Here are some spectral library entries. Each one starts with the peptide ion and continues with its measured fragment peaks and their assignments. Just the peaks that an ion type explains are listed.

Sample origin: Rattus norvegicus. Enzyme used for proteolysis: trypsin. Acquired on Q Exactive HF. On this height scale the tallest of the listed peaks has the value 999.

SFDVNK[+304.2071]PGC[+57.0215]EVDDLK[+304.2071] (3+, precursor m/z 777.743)
2097.112[44] y(13), 1883.019[169] y(11), 1768.975[197] y(10), 1336.674[999] y(9), 1239.622[152] y(8),
1182.604[80] y(7), 1022.569[175] y(6), 1004.560[65] y(6)-H2O, 995.548[604] b(6), 978.523[49] b(6)-NH3,
967.553[157] a(6), 893.526[346] y(5), 794.458[801] y(4), 761.447[300] internal DVNK[+304.2071], 679.431[422] y(3),
658.250[144] internal PGC[+57.0215]EVD, 646.420[132] internal VNK[+304.2071], 564.404[490] y(2), 547.352[500] internal NK[+304.2071], 543.224[137] internal PGC[+57.0215]EV,
519.357[56] internal NK[+304.2071]-CO, 451.320[611] y(1), 449.203[55] b(4), 444.155[289] internal PGC[+57.0215]E, 421.208[68] a(4),
350.135[715] b(3), 347.102[41] internal GC[+57.0215]E, 329.145[40] internal DVN, 315.112[181] internal PGC[+57.0215], 305.214[477] cleaved tag,
290.080[72] internal C[+57.0215]E, 263.103[99] internal FD, 235.108[251] b(2), 215.102[71] internal DV, 207.113[583] a(2),
187.108[194] internal DV-CO, 155.081[55] internal PG, 120.081[210] immonium F
Est. probability: 99%

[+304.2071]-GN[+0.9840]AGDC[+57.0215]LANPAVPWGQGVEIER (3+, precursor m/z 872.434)
1551.793[23] y(14), 1445.702[14] b(12), 1437.749[131] y(13), 1346.633[24] b(11), 1340.697[28] y(12),
1329.607[54] b(11)-NH3, 1275.596[49] b(10), 1269.659[93] y(11), 1178.543[223] b(9), 1170.590[999] y(10),
1161.521[16] b(9)-NH3, 1153.568[41] y(10)-NH3, 1152.579[19] y(10)-H2O, 1150.549[23] a(9), 1073.538[74] y(9),
1064.500[206] b(8), 1056.511[11] y(9)-NH3, 1046.490[11] b(8)-H2O, 1036.505[16] a(8), 993.463[145] b(7),
965.467[35] a(7), 887.458[140] y(8), 880.379[301] b(6), 852.382[22] a(6), 830.437[19] y(7),
720.349[169] b(5), 702.379[44] y(6), 625.310[12] internal PWGQGV, 605.322[36] b(4), 548.300[79] b(3),
546.289[19] y(4), 477.263[76] b(2), 469.219[15] internal PWGQ, 417.245[21] y(3), 362.236[18] b(1),
341.161[11] internal PWG, 304.162[10] y(2), 299.171[10] internal LAN, 283.138[59] internal ANP, 268.166[30] internal PAV,
212.103[45] internal NP, 175.119[32] y(1), 169.097[101] internal PA, 159.092[17] immonium W, 141.102[45] internal PA-CO
Est. probability: 99%

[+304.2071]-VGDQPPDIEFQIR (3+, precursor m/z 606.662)
1114.588[435] y(9), 1017.536[999] y(8), 1000.512[32] y(8)-NH3, 999.526[29] y(8)-H2O, 920.483[280] y(7),
805.456[359] y(6), 730.340[26] internal PDIEFQ, 704.389[532] b(4), 692.372[197] y(5), 687.362[80] b(4)-NH3,
676.394[119] a(4), 576.331[539] b(3), 563.329[196] y(4), 461.304[115] b(2), 455.214[33] internal PDIE,
416.261[30] y(3), 404.283[207] b(1), 376.288[43] a(1), 326.171[31] internal PDI, 310.140[73] internal PPD,
305.214[71] cleaved tag, 244.093[59] internal DQ, 213.087[122] internal PD, 185.092[41] internal PD-CO, 175.119[86] y(1),
173.056[38] internal GD, 120.081[104] immonium F
Est. probability: 99%